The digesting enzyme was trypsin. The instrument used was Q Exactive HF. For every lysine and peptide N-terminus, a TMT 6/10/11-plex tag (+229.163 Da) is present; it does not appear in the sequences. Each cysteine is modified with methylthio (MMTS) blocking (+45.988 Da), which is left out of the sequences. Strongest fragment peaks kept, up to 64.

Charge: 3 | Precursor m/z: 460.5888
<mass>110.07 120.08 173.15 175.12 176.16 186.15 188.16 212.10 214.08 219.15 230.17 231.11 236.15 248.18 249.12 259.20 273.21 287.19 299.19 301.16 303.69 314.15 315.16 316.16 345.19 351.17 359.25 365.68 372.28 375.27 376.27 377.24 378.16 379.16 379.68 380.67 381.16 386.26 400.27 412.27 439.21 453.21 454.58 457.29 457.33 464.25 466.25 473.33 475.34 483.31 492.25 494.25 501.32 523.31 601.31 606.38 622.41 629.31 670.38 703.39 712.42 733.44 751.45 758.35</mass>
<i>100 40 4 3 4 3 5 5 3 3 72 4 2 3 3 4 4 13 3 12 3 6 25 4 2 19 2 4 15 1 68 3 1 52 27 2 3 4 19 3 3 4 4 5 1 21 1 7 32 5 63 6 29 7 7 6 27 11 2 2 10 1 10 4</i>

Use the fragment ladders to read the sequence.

The precursor at m/z 460.5888 with charge 3+ has a neutral mass of 1378.745 Da.

Start at 19.018 (water plus a proton) and follow the y series from the C-terminus:
y1 376.27: +357.25 = K(+229.16)
y2 475.34: +99.07 = V
y3 622.41: +147.07 = F
y4 751.45: +129.04 = E
Intact peptide (MH+) less the final y ion: 628.30 = a gap of unknown composition

The b-ion series, read from the N-terminus, with a start of 1.007 (one proton):
b1 379.16: +378.15 = C(+45.99) with the terminal +229.16
b2 492.25: +113.09 = L/I
b3 629.31: +137.06 = H
b4 758.35: +129.04 = E
Remaining mass between the last b ion and MH+ - H2O: 603.39 = a gap of unknown composition

The peptide in the match is CLHEFVK, at 1378.751 Da by calculation. These steps cannot tell L from I.

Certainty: 99%
Annotation:
110.07 imm. H
230.17 intact tag
376.27 y1
492.25 b2
379.16 b1
120.08 imm. F
475.34 y2
622.41 y3
379.68 b4²⁺
315.16 b3²⁺
464.25 a2
351.17 a1
629.31 b3
751.45 y4
601.31 a3
453.21 b5²⁺
758.35 b4
454.58 precursor-H2O³⁺
359.25 y1-NH3
457.33 y2-H2O
733.44 y4-H2O